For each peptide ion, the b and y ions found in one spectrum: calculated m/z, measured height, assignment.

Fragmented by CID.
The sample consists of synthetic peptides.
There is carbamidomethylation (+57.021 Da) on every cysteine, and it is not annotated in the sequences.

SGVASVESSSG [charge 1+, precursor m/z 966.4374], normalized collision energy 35
{315.166, 4}(b4)  {337.135, 4}(y4)  {402.198, 10}(b5)
{466.178, 14}(y5)  {501.267, 27}(b6)  {565.246, 16}(y6)
{630.309, 69}(b7)  {652.278, 27}(y7)  {717.341, 80}(b8)
{723.316, 29}(y8)  {804.373, 90}(b9)  {822.384, 6}(y9)
{891.405, 100}(b10)

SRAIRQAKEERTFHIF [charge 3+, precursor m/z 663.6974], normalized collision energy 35
{244.140, 12}(b2)  {279.170, 19}(y2)  {292.685, 27}(b5^2)
{315.178, 4}(b3)  {356.714, 19}(b6^2)  {392.233, 8}(b7^2)
{416.229, 12}(y3)  {428.262, 15}(b4)  {456.280, 73}(b8^2)
{475.248, 8}(y7^2)  {520.802, 69}(b9^2)  {539.769, 8}(y8^2)
{563.298, 38}(y4)  {584.363, 23}(b5)  {585.323, 62}(b10^2)
{603.817, 12}(y9^2)  {639.336, 12}(y10^2)  {703.365, 12}(y11^2)
{712.421, 4}(b6)  {713.897, 12}(b12^2)  {781.415, 8}(y12^2)
{783.458, 12}(b7)  {787.432, 15}(b13^2)  {820.446, 35}(y6)
{837.957, 35}(y13^2)  {855.961, 88}(b14^2)  {873.476, 100}(y14^2)
{911.553, 8}(b8)  {912.503, 19}(b15^2)  {949.489, 58}(y7)
{951.526, 8}(y15^2)  {1040.596, 8}(b9)  {1078.532, 15}(y8)
{1206.627, 8}(y9)  {1277.664, 8}(y10)  {1405.722, 8}(y11)

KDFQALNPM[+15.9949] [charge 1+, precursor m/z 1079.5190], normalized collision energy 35
{377.149, 1}(y3)  {391.198, 2}(b3)  {519.256, 2}(b4)
{590.293, 7}(b5)  {689.329, 5}(y6)  {703.377, 54}(b6)
{817.420, 100}(b7)  {836.397, 4}(y7)  {914.473, 13}(b8)

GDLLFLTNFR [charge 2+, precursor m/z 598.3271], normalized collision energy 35
{286.140, 20}(b3)  {322.187, 17}(y2)  {399.224, 27}(b4)
{436.230, 32}(y3)  {455.761, 5}(y7^2)  {512.303, 9}(y8^2)
{537.278, 58}(y4)  {546.292, 41}(b5)  {650.362, 61}(y5)
{659.376, 41}(b6)  {760.424, 21}(b7)  {797.430, 100}(y6)
{874.467, 11}(b8)  {910.515, 13}(y7)  {1021.535, 3}(b9)

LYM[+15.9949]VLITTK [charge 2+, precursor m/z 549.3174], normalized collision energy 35
{248.160, 4}(y2)  {277.155, 17}(b2)  {349.208, 32}(y3)
{411.244, 14}(y7^2)  {424.190, 15}(b3)  {462.292, 30}(y4)
{492.775, 21}(y8^2)  {523.258, 12}(b4)  {575.376, 24}(y5)
{636.343, 24}(b5)  {674.445, 41}(y6)  {749.427, 22}(b6)
{821.480, 100}(y7)  {850.474, 4}(b7)  {984.543, 6}(y8)

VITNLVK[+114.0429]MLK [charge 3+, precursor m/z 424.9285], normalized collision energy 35
{147.113, 3}(y1)  {213.160, 12}(b2)  {260.197, 3}(y2)
{317.191, 5}(y4^2)  {366.725, 3}(y5^2)  {391.237, 8}(y3)
{480.289, 2}(y7^2)  {530.813, 100}(y8^2)  {541.334, 19}(b5)
{587.355, 18}(y9^2)  {633.375, 29}(y4)  {640.403, 3}(b6)
{732.444, 4}(y5)

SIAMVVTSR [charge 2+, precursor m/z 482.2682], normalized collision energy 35
{175.119, 8}(y1)  {201.123, 31}(b2)  {262.151, 17}(y2)
{272.160, 22}(b3)  {346.692, 2}(y6^2)  {363.199, 25}(y3)
{382.210, 10}(y7^2)  {403.201, 23}(b4)  {438.752, 6}(y8^2)
{462.267, 69}(y4)  {502.269, 26}(b5)  {561.336, 45}(y5)
{601.338, 12}(b6)  {692.376, 26}(y6)  {702.385, 9}(b7)
{763.413, 100}(y7)  {789.417, 3}(b8)  {876.497, 5}(y8)

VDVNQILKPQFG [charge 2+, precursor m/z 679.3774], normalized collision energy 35
{223.108, 4}(y2)  {314.171, 2}(b3)  {351.166, 1}(y3)
{428.214, 3}(b4)  {448.219, 100}(y4)  {455.771, 4}(b8^2)
{465.774, 1}(y8^2)  {504.298, 2}(b9^2)  {522.795, 3}(y9^2)
{556.273, 18}(b5)  {568.327, 9}(b10^2)  {572.330, 8}(y10^2)
{576.314, 89}(y5)  {629.843, 10}(y11^2)  {641.861, 20}(b11^2)
{669.357, 21}(b6)  {689.398, 47}(y6)  {782.441, 74}(b7)
{802.482, 25}(y7)  {910.536, 79}(b8)  {930.541, 7}(y8)
{1007.588, 2}(b9)  {1044.584, 8}(y9)  {1135.647, 13}(b10)

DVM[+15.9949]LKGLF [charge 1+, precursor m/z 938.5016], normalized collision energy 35
{362.138, 44}(b3)  {464.287, 11}(y4)  {475.222, 26}(b4)
{577.371, 9}(y5)  {603.317, 8}(b5)  {660.339, 21}(b6)
{724.406, 9}(y6)  {773.423, 100}(b7)  {823.475, 11}(y7)